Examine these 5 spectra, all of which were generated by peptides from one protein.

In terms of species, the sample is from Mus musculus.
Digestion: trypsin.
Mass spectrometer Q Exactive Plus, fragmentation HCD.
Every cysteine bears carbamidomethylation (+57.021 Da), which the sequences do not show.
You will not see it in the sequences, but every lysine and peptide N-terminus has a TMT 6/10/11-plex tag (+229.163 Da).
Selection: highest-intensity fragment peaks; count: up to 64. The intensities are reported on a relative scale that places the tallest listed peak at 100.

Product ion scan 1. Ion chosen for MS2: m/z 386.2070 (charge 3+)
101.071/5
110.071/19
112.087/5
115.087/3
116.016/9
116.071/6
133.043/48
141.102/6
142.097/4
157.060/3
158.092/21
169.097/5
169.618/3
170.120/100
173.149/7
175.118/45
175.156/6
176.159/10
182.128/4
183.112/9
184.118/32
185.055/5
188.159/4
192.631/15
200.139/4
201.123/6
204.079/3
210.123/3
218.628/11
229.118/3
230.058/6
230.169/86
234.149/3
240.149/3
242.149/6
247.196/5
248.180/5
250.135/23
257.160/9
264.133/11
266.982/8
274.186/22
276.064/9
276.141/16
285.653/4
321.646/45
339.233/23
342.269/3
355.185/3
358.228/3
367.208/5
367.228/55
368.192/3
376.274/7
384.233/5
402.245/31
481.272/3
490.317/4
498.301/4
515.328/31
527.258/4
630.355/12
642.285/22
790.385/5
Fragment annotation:
y1 +R 175.118
y2 +V 274.186
y3 +Q 402.245
y4 +L 515.328
y5 +D 630.355
y6 +C 790.385
b1 +H 367.228
b1++ 184.118
b2 +C 527.258
b2++ 264.133
b3 +D 642.285
b3++ 321.646
y1-NH3 158.092
y2-NH3 257.160
y3-H2O 384.233
y4-NH3 498.301
a1 339.233
internal DL-CO 201.123
internal DL 229.118
internal LQ 242.149
internal CD 276.064
imm. Q 101.071
imm. H 110.071
imm. R-NH3 112.087
imm. C(cam) 133.043
intact tag 230.169
Shortlist:
* HCDLQVR: 99%

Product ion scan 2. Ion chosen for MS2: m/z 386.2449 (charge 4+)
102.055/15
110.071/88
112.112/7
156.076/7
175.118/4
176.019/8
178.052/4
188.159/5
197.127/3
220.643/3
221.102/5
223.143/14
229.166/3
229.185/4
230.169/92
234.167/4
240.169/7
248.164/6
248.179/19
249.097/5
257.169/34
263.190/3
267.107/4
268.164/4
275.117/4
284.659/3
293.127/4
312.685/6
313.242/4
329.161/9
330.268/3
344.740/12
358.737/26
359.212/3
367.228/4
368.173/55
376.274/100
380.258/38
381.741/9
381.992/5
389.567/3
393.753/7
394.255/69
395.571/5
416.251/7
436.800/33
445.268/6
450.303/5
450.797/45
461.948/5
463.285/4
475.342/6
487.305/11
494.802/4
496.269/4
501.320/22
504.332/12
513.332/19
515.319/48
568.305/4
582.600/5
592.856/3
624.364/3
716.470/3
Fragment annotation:
y1 +K 376.274
y2 +H 513.332
y2++ 257.169
b1 +E 359.212
b2 +K 716.470
b2++ 358.737
b3++ +A 394.255
b4++ +L 450.797
b5++ +E 515.319
b6+++ +H 389.567
y3-H2O 624.364
y3-H2O++ 312.685
p-H2O++++ 381.741
p-NH3++++ 381.992
internal EH-H2O 249.097
internal EH 267.107
imm. E 102.055
imm. H 110.071
intact tag 230.169
Shortlist:
* EKALEHK: 99%

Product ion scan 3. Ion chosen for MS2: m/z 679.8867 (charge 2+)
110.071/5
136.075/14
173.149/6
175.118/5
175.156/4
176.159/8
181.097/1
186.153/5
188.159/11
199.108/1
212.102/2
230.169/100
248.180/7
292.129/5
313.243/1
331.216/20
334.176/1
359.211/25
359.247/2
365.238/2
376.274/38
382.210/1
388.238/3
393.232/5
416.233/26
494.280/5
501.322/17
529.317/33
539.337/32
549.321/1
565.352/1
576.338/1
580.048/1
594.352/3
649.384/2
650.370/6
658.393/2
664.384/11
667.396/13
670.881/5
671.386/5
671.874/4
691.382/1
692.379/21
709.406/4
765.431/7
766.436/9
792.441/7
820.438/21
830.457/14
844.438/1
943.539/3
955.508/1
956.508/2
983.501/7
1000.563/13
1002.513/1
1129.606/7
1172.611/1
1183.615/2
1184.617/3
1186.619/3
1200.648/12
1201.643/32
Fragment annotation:
y1 +K 376.274
y2 +Y 539.337
y3 +Q 667.396
y4 +Y 830.457
y5 +L 943.539
y6 +G 1000.563
b1 +E 359.211
b2 +G 416.233
b3 +L 529.317
b4 +Y 692.379
b5 +Q 820.438
b6 +Y 983.501
y1-NH3 359.247
y3-H2O 649.384
y3-NH3 650.370
a1 331.216
a2 388.238
a3 501.322
a4 664.384
a5 792.441
a6 955.508
p-H2O++ 670.881
internal YQ 292.129
internal GLY 334.176
imm. Y 136.075
intact tag 230.169
p-H2O++ 13C 671.386
Shortlist:
* EGLYQYK: 99%

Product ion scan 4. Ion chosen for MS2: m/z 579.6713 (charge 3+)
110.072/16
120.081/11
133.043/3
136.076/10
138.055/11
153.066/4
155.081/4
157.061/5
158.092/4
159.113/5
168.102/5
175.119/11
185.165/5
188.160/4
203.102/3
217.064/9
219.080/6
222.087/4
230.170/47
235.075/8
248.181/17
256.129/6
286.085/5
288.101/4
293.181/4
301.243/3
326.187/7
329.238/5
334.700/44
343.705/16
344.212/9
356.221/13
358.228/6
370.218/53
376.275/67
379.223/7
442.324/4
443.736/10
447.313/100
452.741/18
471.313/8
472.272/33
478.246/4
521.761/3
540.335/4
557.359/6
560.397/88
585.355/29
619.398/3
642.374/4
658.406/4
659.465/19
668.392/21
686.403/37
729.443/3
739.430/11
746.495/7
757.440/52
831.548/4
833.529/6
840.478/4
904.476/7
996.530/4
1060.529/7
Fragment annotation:
y1 +K 376.275
y2 +A 447.313
y3 +L 560.397
y4 +V 659.465
y5 +S 746.495
y6 +S 833.529
b1 +N 344.212
b2 +Q 472.272
b3 +L 585.355
b4 +T 686.403
b5 +A 757.440
b6 +M[+15.9949] 904.476
b4-H2O 668.392
b5-H2O 739.430
b6-CH4SO 840.478
b8-H2O 1060.529
a3 557.359
a4 658.406
a5 729.443
internal M[+15.9949]S-H2O 217.064
internal AM[+15.9949] 219.080
internal M[+15.9949]S 235.075
intact tag 230.170
Shortlist:
* NQLTAM[+15.9949]SSVLAK: 99%

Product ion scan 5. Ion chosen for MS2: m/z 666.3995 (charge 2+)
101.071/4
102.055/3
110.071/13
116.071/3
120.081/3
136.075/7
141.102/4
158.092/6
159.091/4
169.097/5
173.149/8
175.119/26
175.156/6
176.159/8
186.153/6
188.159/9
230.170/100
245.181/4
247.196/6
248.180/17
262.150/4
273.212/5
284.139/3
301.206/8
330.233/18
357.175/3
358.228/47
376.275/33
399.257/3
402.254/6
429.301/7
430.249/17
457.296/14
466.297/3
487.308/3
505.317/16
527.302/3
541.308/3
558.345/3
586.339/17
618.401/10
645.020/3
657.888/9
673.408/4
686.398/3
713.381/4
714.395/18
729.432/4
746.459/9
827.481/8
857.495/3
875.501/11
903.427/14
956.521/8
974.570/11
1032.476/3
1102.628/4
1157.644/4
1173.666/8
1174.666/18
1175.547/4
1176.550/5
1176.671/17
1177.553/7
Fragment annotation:
y1 +K 376.275
y2 +E 505.317
y3 +L 618.401
y4 +Q 746.459
y5 +E 875.501
y6 +V 974.570
b1 +Q 358.228
b2 +V 457.296
b3 +E 586.339
b4 +Q 714.395
b5 +L 827.481
b6 +E 956.521
y2-H2O 487.308
y4-NH3 729.432
y5-H2O 857.495
a1 330.233
a2 429.301
a3 558.345
a4 686.398
p-NH3++ 657.888
internal VEQ 357.175
imm. Q 101.071
imm. E 102.055
intact tag 230.170
Shortlist:
* QVEQLEK: 99%

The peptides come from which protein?
Eukaryotic translation initiation factor 3 subunit A (Eif3a, P23116).

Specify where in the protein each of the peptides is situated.
EGLYQYK (69-75), HCDLQVR (477-483), NQLTAMSSVLAK (521-532), QVEQLEK (673-679), EKALEHK (741-747).

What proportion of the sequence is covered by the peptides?
They cover 40 of 1344 residues (3%).